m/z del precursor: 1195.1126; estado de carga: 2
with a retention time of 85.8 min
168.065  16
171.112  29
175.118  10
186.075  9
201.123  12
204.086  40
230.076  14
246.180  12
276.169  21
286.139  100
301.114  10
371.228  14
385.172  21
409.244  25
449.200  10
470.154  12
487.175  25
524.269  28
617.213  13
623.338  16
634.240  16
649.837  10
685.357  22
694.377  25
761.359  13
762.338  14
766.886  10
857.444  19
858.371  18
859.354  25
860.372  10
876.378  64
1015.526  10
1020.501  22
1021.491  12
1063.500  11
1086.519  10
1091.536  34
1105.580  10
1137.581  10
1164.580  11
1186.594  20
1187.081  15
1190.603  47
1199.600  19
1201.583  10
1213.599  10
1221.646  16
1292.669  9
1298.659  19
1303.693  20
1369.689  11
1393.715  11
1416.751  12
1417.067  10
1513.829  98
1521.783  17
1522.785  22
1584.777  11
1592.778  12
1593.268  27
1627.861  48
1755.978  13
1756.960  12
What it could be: {"DNAGEFKNPLIVAYYAVDYVK": "very high"}
Formula: C112H165N25O33
Monoisotopic mass: 2388.2002 Da
Matched intensity: 72%
Bonds covered: 18 of 20
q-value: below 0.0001
Protein match: Protein disulfide-isomerase (A0A7M7G183)
Protein positions: 248-268
Taxon: Nasonia vitripennis
Ions assigned: 171.112: VA internal | 230.076: b2+ | 246.180: y2+ | 276.169: FK internal | 286.139: AVD internal | 301.114: b3+ | 409.244: y3+ | 449.200: YAVD internal | 470.154: b5-NH3+ | 487.175: b5+ | 524.269: y4+ | 617.213: b6-NH3+ | 623.338: y5+ | 634.240: b6+ | 649.837: b12++ | 685.357: b13++ | 694.377: y6+ | 762.338: b7+ | 766.886: b14++ | 857.444: y7+ | 858.371: b8-H2O+ | 859.354: b8-NH3+ | 876.378: b8+ | 1020.501: y8+ | 1063.500: b19-H2O++ | 1086.519: b10+ | 1091.536: y9+ | 1137.581: y20++ | 1186.594: precursor-NH3++ | 1190.603: y10+ | 1199.600: b11+ | 1298.659: b12+ | 1303.693: y11+ | 1369.689: b13+ | 1416.751: y12+ | 1513.829: y13+ | 1627.861: y14+ | 1755.978: y15+

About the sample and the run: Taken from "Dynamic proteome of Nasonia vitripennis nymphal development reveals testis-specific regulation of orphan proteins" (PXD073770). The material is from Nasonia vitripennis. Digestion: trypsin. Spectrometer: Q Exactive HF.